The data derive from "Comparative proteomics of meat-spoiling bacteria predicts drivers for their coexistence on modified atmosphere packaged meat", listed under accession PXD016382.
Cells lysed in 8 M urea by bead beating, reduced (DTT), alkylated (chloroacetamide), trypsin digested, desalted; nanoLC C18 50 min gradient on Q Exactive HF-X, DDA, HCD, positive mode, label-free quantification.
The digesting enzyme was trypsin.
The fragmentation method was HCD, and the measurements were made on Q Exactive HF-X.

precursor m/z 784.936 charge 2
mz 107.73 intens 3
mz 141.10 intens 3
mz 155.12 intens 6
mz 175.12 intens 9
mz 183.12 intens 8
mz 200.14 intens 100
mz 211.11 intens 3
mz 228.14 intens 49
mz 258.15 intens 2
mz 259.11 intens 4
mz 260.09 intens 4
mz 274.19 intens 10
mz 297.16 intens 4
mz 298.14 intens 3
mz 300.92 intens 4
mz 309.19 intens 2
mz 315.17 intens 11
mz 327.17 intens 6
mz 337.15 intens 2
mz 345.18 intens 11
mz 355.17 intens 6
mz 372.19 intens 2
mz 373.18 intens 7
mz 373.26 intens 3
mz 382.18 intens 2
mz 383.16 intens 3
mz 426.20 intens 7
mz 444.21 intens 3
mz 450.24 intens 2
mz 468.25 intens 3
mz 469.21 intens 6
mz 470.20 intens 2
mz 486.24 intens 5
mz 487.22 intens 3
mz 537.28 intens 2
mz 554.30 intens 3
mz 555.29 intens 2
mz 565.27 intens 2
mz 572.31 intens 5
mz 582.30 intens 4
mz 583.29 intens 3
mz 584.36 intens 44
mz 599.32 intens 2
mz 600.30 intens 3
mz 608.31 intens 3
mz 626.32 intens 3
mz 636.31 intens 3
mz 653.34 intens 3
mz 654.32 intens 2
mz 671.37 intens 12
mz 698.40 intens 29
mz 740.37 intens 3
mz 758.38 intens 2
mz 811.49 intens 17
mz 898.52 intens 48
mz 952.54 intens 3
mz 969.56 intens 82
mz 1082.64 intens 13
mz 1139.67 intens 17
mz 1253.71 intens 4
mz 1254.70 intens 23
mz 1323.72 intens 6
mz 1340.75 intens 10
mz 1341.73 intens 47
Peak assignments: y1 at 175.12, y2 at 274.19, y3 at 373.26, y5 at 584.36, y6 at 698.40, y7 at 811.49, y8 at 898.52, y9 at 969.56, y10 at 1082.64, y11 at 1139.67, y12 at 1254.70, y13 at 1341.73, y13 2+ at 671.37, b2 at 228.14, b3 at 315.17, b5 at 487.22, b6 at 600.30, b8 at 758.38, y9-NH3 at 952.54, y13-H2O at 1323.72, b2-NH3 at 211.11, b3-H2O at 297.16, b3-NH3 at 298.14, b5-H2O at 469.21, b6-H2O at 582.30, b7-H2O at 653.34, b7-NH3 at 654.32, b8-H2O at 740.37, a2 at 200.14, a6 at 572.31, int. SN(deam)G at 260.09, int. ISN(deam)G at 373.18
Putative peptide: NISN(deam)GIASLNPNVVR [near certain]
Modified residues: deamidation on N4 | Intensity explained: 83% | Cleavages seen: 12 of 14 | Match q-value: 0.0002 | Order taken from the database: N1-I2, P11-N12